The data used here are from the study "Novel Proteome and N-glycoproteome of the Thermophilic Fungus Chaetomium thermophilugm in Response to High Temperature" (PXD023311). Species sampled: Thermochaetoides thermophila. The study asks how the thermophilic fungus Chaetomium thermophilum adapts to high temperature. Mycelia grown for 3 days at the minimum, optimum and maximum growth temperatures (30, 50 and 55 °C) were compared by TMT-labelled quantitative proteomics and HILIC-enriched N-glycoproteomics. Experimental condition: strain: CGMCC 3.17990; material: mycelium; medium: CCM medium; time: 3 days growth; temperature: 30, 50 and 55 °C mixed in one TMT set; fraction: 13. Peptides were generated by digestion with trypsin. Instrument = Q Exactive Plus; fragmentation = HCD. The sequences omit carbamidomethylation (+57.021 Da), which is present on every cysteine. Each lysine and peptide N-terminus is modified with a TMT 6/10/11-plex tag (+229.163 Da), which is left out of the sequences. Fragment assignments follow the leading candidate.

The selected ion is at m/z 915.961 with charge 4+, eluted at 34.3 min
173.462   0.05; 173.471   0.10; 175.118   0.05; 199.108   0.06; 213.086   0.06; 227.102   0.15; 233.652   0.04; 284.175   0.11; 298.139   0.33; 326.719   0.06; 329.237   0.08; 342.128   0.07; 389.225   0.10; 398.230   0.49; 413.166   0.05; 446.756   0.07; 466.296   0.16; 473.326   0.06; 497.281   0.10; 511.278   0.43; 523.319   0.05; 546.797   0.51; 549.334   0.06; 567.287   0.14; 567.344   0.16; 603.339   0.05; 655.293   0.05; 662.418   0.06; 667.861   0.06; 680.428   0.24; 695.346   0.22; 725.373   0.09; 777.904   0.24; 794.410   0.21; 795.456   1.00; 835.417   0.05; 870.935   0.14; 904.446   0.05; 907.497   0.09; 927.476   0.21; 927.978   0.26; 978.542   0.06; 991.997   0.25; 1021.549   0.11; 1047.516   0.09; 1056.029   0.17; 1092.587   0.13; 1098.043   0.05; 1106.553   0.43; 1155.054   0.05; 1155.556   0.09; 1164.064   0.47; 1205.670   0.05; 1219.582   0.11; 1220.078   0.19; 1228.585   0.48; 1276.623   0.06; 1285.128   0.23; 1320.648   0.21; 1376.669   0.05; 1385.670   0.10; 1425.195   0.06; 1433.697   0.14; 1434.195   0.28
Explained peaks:
175.118 → y1
567.287 → y5
695.346 → y6
794.410 → y7
907.497 → y8
978.542 → y9
777.904 → y13^2
835.417 → y14^2
870.935 → y15^2
927.476 → y16^2
991.997 → y17^2
1056.029 → y18^2
1106.553 → y19^2
1164.064 → y20^2
1228.585 → y21^2
1285.128 → y22^2
1320.648 → y23^2
1433.697 → y25^2
329.237 → b1
466.296 → b2
233.652 → b2^2
567.344 → b3
284.175 → b3^2
680.428 → b4
795.456 → b5
398.230 → b5^2
446.756 → b6^2
1021.549 → b7
511.278 → b7^2
1092.587 → b8
546.797 → b8^2
1205.670 → b9
603.339 → b9^2
667.861 → b10^2
725.373 → b11^2
904.446 → b14^2
1047.516 → y18-17^2
1098.043 → y19-17^2
1155.054 → y20-18^2
1155.556 → y20-17^2
1219.582 → y21-18^2
1220.078 → y21-17^2
1276.623 → y22-17^2
549.334 → b3-18
662.418 → b4-18
389.225 → b5-18^2
199.108 → PE-28 internal
213.086 → DP internal
227.102 → PE internal
298.139 → PEA internal
342.128 → DPE internal
413.166 → DPEA internal
655.293 → PEALED internal
927.978 → y16^2 iso1
1434.195 → y25^2 iso1
Rank 1: VHTIDPEALEDTQELADRYEQALVQSFASR - 99%
Modifications: only the fixed ones
Calculated mass: 3659.8270 Da
Explained intensity: 94%
Bonds covered: 23 of 29
From protein: 6-phosphogluconolactonase (CTHT_0025400, G0S5Y8)
Taxon: Chaetomium thermophilum
Observed mass: 3659.815 Da
Order not shown by the fragments: R18-Q21, S26-S29